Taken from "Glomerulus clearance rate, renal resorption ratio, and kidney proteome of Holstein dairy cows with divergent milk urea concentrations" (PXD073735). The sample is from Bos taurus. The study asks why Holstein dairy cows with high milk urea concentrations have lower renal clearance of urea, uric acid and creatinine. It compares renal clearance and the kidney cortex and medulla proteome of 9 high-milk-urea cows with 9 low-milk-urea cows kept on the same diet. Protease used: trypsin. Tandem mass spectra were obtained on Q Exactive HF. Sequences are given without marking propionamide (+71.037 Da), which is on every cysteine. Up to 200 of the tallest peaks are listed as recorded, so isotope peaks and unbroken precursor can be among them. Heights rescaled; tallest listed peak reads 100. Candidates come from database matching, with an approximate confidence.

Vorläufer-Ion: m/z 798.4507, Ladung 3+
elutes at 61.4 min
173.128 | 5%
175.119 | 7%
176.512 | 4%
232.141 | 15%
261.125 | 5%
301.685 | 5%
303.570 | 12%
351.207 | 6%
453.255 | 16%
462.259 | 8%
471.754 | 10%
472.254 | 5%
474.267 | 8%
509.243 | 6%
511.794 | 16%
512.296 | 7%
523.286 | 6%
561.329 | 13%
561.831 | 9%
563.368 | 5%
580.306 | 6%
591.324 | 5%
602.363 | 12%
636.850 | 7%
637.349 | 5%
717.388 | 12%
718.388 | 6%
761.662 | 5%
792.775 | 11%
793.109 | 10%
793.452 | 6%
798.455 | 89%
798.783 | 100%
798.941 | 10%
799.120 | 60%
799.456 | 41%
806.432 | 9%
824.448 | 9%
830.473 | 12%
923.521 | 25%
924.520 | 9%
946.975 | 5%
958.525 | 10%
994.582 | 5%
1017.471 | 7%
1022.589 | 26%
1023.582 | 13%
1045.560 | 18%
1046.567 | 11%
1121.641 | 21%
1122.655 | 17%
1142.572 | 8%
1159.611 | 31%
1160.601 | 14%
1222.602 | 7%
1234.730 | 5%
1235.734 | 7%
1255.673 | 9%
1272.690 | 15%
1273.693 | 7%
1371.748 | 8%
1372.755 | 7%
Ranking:
#1 RPVPLCSVVVINSQLDKLEGR 99%
Modified residues: only the fixed ones; Formula: C104H181N31O31S; Precursor error: +1.8 ppm; Backbone bonds with an ion: 14 of 20; From protein: Acyl-coenzyme A thioesterase THEM4 (THEM4, A1A4L1); Organism: Bos taurus; Precursor neutral mass: 2392.330 Da; Stretches of unproven order: R1-L5, C6-S7, L18-E19
Peaks accounted for:
1159.61: y10+
1022.59: b9+
923.52: b8+
1121.64: b10+
1045.56: y9+
453.26: b8-H2O++
511.79: b9++
1272.69: y11+
232.14: y2+
561.33: b10++
602.36: y5+
717.39: y6+
830.47: y7+
792.78: parent-NH3+++
1046.57: y9+ M+1
958.53: y8+
793.11: parent-NH3+++ M+1
561.83: b10++ M+1
924.52: b8+ M+1
806.43: b7-H2O+
1255.67: y11-NH3+
824.45: b7+
474.27: y4+
462.26: b8++
1371.75: y12+
1142.57: y10-NH3+
1372.76: y12+ M+1
636.85: y11++
1235.73: b11+ M+1
1273.69: y11+ M+1
512.30: b9++ M+1
175.12: y1+
718.39: y6+ M+1
580.31: y10++
523.29: y9++
637.35: y11++ M+1
1234.73: b11+
994.58: a9+
301.69: y5++
563.37: b5+